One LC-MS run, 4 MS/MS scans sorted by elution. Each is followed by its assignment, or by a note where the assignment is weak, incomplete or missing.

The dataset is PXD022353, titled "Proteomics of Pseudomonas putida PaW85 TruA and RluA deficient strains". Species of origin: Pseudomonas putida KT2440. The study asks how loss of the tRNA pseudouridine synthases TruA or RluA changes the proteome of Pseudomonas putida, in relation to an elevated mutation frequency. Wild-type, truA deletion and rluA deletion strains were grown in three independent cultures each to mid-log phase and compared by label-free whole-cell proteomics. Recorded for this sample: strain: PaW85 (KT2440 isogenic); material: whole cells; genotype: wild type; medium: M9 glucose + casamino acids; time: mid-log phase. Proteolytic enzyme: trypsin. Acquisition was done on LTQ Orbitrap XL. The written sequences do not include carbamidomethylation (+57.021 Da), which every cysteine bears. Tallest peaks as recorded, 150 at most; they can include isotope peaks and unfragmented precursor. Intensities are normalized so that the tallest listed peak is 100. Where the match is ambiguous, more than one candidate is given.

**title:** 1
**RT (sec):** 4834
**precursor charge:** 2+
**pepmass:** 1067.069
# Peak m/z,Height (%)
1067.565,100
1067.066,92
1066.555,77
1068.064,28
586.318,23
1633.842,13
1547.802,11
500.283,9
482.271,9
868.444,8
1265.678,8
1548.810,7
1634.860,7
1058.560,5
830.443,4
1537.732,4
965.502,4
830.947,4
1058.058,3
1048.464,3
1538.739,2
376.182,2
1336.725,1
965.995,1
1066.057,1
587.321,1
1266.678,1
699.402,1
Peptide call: KGDKAPAEAPAAQAQLPLGDGK
Estimated confidence: 90%
Next best: nothing close
Cleavages seen: 7 of 21; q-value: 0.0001; Order not shown by the fragments: K1-A5, P6-E8, A11-Q15, P17-L18, G19-K22
Peak assignments:
376.182  y4
482.271  b5-18
500.283  b5
586.318  y6
587.321  y6 iso1
699.402  y7
868.444  b9
965.502  b10
1058.058  parent-18^2
1058.560  parent-17^2
1067.066  parent^2
1067.565  parent^2 iso1
1068.064  parent^2 iso2
1265.678  y13
1266.678  y13 iso1
1336.725  y14
1547.802  b16
1548.810  b16 iso1
1633.842  y17

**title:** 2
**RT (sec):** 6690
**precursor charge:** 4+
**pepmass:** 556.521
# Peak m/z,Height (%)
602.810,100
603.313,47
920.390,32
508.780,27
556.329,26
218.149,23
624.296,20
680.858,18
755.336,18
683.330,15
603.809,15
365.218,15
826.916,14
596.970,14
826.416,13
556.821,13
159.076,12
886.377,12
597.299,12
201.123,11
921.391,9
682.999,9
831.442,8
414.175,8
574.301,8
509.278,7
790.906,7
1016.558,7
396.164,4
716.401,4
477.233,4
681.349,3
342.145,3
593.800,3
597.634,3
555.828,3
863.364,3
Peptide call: GTEFHAGYGVGMGKDHTLFAK
Estimated confidence: 99%
Next best: nothing close
Cleavages seen: 13 of 20; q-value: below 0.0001; Order not shown by the fragments: G1-T2, E3-F4, G7-Y8, G13-K14, H16-L18, A20-K21
Peak assignments:
159.076  b2
201.123  y2-17
218.149  y2
365.218  y3
396.164  internal EFH-18
414.175  internal EFH
508.780  y9^2
509.278  y9^2 iso1
574.301  y10^2
593.800  y11-18^2
596.970  y17^3
597.299  y17^3 iso1
597.634  y17^3 iso2
602.810  y11^2
603.313  y11^2 iso1
603.809  y11^2 iso2
680.858  y13^2
716.401  y6
790.906  y15^2
826.416  y16^2
826.916  y16^2 iso1
831.442  y7
863.364  b8
920.390  b9
921.391  b9 iso1
1016.558  y9

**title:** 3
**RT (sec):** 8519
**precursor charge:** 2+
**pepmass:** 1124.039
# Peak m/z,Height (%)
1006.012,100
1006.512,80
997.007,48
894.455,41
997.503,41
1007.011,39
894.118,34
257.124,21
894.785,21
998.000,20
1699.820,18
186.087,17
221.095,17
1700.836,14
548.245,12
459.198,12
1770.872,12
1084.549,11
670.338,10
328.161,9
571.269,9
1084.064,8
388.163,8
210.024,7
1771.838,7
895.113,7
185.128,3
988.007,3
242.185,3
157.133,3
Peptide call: LKSPWENSATEQNTIAAGQMA
Estimated confidence: 60%
Next best: other (40%)
Peak assignments:
221.095  y2
242.185  b2
388.163  y4-18
548.245  y6
1699.820  b15
1700.836  b15 iso1
1770.872  b16

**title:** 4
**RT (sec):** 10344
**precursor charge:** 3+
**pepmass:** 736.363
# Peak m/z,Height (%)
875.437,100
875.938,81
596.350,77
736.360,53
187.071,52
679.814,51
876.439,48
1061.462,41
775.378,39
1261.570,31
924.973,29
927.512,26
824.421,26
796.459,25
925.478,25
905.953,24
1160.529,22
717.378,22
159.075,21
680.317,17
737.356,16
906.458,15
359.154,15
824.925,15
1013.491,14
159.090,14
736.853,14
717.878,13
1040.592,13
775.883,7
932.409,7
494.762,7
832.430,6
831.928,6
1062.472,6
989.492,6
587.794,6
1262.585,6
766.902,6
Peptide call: TGAEVSLFIDADERQIEASR
Estimated confidence: 90%
Next best: nothing close
Cleavages seen: 8 of 19; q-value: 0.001; Order not shown by the fragments: T1-G2, F8-D10, A11-D12, E13-R20
Peak assignments:
159.075  b2
359.154  b4
494.762  y8^2
587.794  y10^2
775.378  y13^2
775.883  y13^2 iso1
831.928  y14^2
832.430  y14^2 iso1
875.437  y15^2
875.938  y15^2 iso1
876.439  y15^2 iso2
924.973  y16^2
925.478  y16^2 iso1
989.492  y17^2